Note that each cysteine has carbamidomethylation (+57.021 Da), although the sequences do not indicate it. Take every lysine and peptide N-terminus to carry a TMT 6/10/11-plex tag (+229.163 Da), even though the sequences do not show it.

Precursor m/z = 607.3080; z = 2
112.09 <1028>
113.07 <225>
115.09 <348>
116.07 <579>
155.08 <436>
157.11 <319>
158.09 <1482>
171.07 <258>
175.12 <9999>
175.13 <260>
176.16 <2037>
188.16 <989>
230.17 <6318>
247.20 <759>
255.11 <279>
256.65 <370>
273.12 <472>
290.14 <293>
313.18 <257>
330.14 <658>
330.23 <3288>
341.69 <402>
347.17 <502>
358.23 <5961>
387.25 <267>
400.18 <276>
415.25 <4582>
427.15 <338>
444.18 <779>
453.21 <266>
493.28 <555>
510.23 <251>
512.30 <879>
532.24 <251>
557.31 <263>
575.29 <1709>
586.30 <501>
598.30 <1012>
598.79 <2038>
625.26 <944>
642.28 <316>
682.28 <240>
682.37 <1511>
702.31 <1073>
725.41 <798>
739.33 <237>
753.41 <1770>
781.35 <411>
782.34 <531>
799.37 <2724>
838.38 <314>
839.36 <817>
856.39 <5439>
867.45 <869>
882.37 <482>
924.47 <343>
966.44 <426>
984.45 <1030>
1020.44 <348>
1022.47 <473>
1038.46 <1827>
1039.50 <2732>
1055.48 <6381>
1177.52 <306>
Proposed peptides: {"QGPP(ox)GANGDR": 0.75}
Neutral mass: 1212.601 Da
Peaks accounted for:
175.12 → y(1)
290.14 → y(2)
347.17 → y(3)
532.24 → y(5)
702.31 → y(7)
799.37 → y(8)
400.18 → y(8) 2+
856.39 → y(9)
358.23 → b(1)
415.25 → b(2)
512.30 → b(3)
682.37 → b(5)
753.41 → b(6)
867.45 → b(7)
924.47 → b(8)
1039.50 → b(9)
157.11 → y(1)-H2O
158.09 → y(1)-NH3
273.12 → y(2)-NH3
330.14 → y(3)-NH3
444.18 → y(4)-NH3
781.35 → y(8)-H2O
782.34 → y(8)-NH3
838.38 → y(9)-H2O
839.36 → y(9)-NH3
1022.47 → b(9)-NH3
330.23 → a(1)
387.25 → a(2)
725.41 → a(6)
598.30 → precursor-H2O 2+
598.79 → precursor-NH3 2+
155.08 → internal GP
171.07 → internal P(ox)G
453.21 → internal PP(ox)GAN
510.23 → internal PP(ox)GANG
112.09 → Imm-R-NH3
230.17 → intact tag

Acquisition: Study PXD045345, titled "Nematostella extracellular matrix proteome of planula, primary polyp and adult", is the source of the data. The material is from Nematostella vectensis. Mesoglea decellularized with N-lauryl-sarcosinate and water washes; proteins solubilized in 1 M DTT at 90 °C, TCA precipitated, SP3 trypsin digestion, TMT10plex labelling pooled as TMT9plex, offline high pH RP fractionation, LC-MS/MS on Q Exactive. Experimental condition: material: decellularized mesoglea (extracellular matrix). Peptides were generated by digestion with trypsin. Run on Q Exactive.